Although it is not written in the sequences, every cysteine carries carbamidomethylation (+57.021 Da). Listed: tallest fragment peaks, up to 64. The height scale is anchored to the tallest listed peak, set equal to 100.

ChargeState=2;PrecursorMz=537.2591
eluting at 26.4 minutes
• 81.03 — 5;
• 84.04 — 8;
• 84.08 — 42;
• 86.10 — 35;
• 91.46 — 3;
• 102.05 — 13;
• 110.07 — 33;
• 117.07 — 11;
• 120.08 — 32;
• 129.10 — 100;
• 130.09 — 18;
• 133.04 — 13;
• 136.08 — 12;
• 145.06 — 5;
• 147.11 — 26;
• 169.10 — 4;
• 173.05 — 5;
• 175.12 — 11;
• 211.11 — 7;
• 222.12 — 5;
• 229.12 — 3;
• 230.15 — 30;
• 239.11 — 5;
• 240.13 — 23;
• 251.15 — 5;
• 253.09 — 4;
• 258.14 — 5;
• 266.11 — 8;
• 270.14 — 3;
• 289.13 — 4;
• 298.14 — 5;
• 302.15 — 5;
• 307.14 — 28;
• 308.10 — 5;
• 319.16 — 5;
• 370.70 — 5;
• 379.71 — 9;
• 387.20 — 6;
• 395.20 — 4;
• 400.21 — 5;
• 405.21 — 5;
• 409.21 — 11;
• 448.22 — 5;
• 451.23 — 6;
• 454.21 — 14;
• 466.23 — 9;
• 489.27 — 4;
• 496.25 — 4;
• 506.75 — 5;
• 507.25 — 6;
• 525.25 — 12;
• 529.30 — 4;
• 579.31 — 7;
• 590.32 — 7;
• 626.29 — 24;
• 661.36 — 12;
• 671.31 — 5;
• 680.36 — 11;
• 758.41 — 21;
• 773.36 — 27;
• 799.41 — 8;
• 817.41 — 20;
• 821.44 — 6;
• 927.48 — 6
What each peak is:
mz,ion
147.11,y1
307.14,y2
454.21,y3
525.25,y4
626.29,y5
773.36,y6
451.23,y7^2
173.05,b1
448.22,b3
129.10,y1-H2O
130.09,y1-NH3
289.13,y2-H2O
145.06,a1
84.04,imm E-H2O
84.08,imm K-NH3
102.05,imm E
120.08,imm F
133.04,imm C(cam)
Rank 1: (+43.01)-EKFTAFCK - 0.90
PTMs: carbamylation on the N-terminus
Monoisotopic mass: 1072.5012 Da
Explained intensity: 48%
Bond coverage: 7 of 7
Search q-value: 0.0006
Protein: Prostaglandin-H2 D-isomerase (PTGDS, P41222)
Residues: 161-168
Precursor neutral mass: 1072.504 Da
Order taken from the database: none

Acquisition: The sample material stems from Homo sapiens. Sample conditions: material: urine; time: within 72 hours of birth; extract: MStern Blotting tryptic digest. Protease: trypsin. Spectra were acquired by HCD fragmentation; the instrument was Q Exactive.